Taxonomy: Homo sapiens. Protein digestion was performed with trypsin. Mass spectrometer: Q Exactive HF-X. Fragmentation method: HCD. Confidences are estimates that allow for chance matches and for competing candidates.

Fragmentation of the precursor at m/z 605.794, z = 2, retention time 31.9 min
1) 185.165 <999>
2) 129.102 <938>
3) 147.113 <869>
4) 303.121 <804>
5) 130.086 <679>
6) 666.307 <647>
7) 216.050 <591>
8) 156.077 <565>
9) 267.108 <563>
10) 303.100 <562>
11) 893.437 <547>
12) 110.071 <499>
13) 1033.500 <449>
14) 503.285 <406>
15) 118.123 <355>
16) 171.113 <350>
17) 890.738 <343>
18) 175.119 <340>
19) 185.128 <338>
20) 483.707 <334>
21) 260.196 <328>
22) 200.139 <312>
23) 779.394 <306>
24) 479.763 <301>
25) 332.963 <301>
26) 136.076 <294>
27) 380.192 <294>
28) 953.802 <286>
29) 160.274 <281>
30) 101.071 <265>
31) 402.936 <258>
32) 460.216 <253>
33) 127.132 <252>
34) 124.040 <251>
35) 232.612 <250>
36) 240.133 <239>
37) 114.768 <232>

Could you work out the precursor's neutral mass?
1209.573 Da, calculated as (m/z − 1.00728) × 2.

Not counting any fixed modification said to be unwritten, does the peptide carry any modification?
Yes, report oxidation on M3 and dioxidation on M6.

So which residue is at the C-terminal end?
The residue is lysine (K).

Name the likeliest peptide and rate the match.
LGM(+15.99)NLM(+31.99)NELK (90%)

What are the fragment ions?
129.102 -> y(1)-H2O, 130.086 -> y(1)-NH3, 147.113 -> y(1), 171.113 -> b(2), 260.196 -> y(2), 503.285 -> y(4), 666.307 -> y(5), 779.394 -> y(6), 893.437 -> y(7), 1033.500 -> y(9)-CH4SO

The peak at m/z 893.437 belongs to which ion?
The ion at m/z 893.437 is y(7), corresponding to the last 7 residues (NLMNELK), charge 1+.

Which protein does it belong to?
Tumor protein D53 (TPD52L1, Q16890), residues 71 to 80.

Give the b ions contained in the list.
b2.

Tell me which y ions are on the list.
y1, y2, y4, y5, y6 and y7.